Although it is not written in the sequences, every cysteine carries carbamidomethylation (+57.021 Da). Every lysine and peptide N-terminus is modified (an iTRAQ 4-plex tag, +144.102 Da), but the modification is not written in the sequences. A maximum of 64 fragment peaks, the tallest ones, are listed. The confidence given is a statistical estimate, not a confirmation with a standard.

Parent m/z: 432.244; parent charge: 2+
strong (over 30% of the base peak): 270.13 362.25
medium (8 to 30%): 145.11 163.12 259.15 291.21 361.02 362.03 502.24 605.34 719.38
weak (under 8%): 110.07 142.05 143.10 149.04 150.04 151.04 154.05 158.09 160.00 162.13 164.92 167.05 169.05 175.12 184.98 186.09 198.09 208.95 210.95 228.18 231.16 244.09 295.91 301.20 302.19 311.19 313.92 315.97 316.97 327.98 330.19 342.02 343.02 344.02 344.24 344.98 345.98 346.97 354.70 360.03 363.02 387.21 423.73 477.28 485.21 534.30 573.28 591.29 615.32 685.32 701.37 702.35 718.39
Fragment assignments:
291.21,y1 +K
362.25,y2 +A
477.28,y3 +D
534.30,y4 +G
330.19,b3 +GAG
387.21,b4 +G
502.24,b5 +D
573.28,b6 +A
344.24,y2-H2O
302.19,a3
423.73,p-NH3(2+)
186.09,internal AGG
244.09,internal GDA
145.11,tag ion
ID: GAGGDAK (likely) / GGAGDAK (unlikely)
Two adjacent residues could be the other way round.

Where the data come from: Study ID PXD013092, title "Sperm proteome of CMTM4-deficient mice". Sample origin: Mus musculus. Peptides were generated by digestion with trypsin. Instrument | Q Exactive.